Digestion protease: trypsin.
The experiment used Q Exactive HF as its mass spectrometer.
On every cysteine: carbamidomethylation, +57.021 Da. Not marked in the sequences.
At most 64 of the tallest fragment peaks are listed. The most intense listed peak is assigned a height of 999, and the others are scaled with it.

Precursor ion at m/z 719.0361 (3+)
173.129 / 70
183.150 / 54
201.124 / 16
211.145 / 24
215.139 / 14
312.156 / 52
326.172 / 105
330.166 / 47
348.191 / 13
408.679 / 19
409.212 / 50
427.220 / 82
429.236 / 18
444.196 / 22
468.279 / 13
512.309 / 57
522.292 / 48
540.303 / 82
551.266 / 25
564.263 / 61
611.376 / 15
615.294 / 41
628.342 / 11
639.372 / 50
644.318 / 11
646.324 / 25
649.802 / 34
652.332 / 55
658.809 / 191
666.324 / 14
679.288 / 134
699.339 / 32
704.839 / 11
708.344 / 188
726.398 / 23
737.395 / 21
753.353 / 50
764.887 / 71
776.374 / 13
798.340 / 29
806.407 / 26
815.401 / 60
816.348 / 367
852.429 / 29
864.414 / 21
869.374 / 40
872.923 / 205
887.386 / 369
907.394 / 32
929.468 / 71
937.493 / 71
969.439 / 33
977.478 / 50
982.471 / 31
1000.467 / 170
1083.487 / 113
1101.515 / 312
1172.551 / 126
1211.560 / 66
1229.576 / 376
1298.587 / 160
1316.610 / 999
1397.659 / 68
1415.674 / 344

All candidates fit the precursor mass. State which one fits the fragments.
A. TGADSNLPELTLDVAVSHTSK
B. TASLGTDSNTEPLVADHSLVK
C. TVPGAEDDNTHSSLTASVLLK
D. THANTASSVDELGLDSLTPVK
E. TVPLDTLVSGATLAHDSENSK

Candidate E, TVPLDTLVSGATLAHDSENSK.

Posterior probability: 99%
Labelled peaks:
| m/z | ion |
|---|---|
| 173.129 | a2+ |
| 183.150 | PL-CO internal |
| 201.124 | b2+ |
| 211.145 | PL internal |
| 215.139 | TL internal |
| 312.156 | LDT-H2O internal |
| 326.172 | PLD internal |
| 330.166 | LDT internal |
| 348.191 | y3+ |
| 408.679 | y7++ |
| 427.220 | PLDT internal |
| 429.236 | DTLV internal |
| 444.196 | y8++ |
| 540.303 | PLDTL internal |
| 551.266 | y10++ |
| 564.263 | y5+ |
| 615.294 | y12++ |
| 639.372 | PLDTLV internal |
| 649.802 | y13-H2O++ |
| 652.332 | y19+++ |
| 658.809 | y13++ |
| 679.288 | y6+ |
| 699.339 | y14-H2O++ |
| 708.344 | y14++ |
| 764.887 | y15++ |
| 798.340 | y7-H2O+ |
| 806.407 | y16-H2O++ |
| 815.401 | y16++ |
| 816.348 | y7+ |
| 864.414 | y17-NH3++ |
| 869.374 | y8-H2O+ |
| 872.923 | y17++ |
| 887.386 | y8+ |
| 929.468 | y18++ |
| 982.471 | y9-H2O+ |
| 1000.467 | y9+ |
| 1101.515 | y10+ |
| 1172.551 | y11+ |
| 1211.560 | y12-H2O+ |
| 1229.576 | y12+ |
| 1298.587 | y13-H2O+ |
| 1316.610 | y13+ |
| 1397.659 | y14-H2O+ |
| 1415.674 | y14+ |